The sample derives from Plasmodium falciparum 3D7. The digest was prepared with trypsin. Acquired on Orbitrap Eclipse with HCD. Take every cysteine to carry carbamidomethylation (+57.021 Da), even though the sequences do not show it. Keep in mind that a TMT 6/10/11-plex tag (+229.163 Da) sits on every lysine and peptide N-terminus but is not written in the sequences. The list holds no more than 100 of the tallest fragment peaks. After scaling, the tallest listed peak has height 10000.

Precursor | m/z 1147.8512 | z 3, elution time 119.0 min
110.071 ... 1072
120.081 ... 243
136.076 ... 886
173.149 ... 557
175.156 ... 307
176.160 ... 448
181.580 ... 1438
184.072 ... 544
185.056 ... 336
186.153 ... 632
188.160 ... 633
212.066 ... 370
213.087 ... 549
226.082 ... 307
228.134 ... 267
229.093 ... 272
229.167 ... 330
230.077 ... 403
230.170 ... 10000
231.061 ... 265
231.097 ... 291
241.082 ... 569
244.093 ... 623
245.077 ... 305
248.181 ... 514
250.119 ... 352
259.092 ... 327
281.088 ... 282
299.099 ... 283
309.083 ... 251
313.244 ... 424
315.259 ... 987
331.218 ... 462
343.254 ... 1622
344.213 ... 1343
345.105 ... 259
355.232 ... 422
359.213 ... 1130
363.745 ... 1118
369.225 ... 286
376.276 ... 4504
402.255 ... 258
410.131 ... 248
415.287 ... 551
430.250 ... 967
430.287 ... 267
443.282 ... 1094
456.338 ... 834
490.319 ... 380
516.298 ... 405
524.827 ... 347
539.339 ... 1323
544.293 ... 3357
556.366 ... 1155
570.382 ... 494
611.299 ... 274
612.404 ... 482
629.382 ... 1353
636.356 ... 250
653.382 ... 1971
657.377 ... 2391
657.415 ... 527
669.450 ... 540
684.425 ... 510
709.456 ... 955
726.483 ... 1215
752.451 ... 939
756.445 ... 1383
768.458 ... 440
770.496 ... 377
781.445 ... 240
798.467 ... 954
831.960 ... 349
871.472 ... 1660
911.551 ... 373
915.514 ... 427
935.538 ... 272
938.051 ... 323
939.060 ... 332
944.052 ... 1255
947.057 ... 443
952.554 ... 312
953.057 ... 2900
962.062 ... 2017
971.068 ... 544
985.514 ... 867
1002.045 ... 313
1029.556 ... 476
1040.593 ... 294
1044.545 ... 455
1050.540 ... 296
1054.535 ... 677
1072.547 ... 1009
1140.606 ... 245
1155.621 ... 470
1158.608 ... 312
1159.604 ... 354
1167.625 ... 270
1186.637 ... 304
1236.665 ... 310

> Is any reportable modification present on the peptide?
Yes; phosphorylation on S11.

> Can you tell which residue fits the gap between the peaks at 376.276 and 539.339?
They sit 163.063 apart, and that matches tyrosine (Y) (residue mass 163.063).

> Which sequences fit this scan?
EANIVDNSIMS[+79.9663]NNENDDVENYVNYK
Probability: 0.90
Next best: EANIVDNS[+79.9663]IMSNNENDDVENYVNYK 0.10
The fragments leave the site open.

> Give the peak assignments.
y1 at 376.276, y2 at 539.339, y3 at 653.382, y4 at 752.451, y5 at 915.514, y6 at 1029.556, y7 at 1158.608, b1 at 359.213, b2 at 430.250, b3 at 544.293, b4 at 657.377, b5 at 756.445, b6 at 871.472, b7 at 985.514, b8 at 1072.547, y3-17 at 636.356, b8-18 at 1054.535, b9-18 at 1167.625, a1 at 331.218, a2 at 402.255, a3 at 516.298, a4 at 629.382, int NDD at 345.105, Imm-Y at 136.076, tag ion at 230.170, y7 M+1 at 1159.604

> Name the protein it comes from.
Myosin F, putative (PF3D7_1329100, Q8IE50), residues 275 to 299.

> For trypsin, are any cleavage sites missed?
None.